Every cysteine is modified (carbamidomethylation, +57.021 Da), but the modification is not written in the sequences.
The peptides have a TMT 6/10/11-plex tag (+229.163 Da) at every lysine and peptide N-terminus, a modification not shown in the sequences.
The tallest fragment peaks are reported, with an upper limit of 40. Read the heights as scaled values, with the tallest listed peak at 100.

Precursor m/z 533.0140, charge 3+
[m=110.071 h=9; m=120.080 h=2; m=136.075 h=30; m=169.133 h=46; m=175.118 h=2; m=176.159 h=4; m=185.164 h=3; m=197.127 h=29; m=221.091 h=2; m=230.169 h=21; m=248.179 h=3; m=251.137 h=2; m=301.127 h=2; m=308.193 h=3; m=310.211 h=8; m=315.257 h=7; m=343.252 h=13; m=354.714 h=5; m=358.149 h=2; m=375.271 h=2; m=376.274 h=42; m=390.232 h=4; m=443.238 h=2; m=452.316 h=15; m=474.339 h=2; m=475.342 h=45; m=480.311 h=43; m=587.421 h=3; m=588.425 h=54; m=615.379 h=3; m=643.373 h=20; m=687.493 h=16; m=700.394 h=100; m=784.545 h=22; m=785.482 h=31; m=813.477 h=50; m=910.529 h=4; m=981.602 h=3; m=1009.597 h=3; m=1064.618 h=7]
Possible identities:
1) IHYGLPVLVK	0.99
Elemental formula: C72[13C]8H131N15[15N]2O16; Calculated monoisotopic mass: 1596.0169 Da; Mass error: +2.1 ppm; Share of listed intensity explained: 93%; Neutral mass: 1596.020 Da; Residues whose order the peaks leave open: none
Fragment assignments:
110.071 immonium H
136.075 immonium Y
169.133 int PV-CO
197.127 int PV
221.091 int YG
230.169 intact tag
301.127 int HY
310.211 int LPV
315.257 a1
343.252 b1
358.149 int HYG
376.274 y1
452.316 a2
475.342 y2
480.311 b2
588.425 y3
615.379 a3
643.373 b3
687.493 y4
700.394 b4
784.545 y5
785.482 a5
813.477 b5
910.529 b6
981.602 a7
1009.597 b7

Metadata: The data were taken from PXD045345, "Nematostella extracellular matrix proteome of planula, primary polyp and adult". The origin of the sample is Nematostella vectensis. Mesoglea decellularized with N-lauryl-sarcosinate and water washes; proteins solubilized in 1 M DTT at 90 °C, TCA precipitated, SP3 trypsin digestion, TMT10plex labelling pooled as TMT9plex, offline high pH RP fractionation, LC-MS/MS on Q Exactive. Conditions of this sample: material: decellularized mesoglea (extracellular matrix). Protease for the digest: trypsin. Instrument for these spectra: Q Exactive.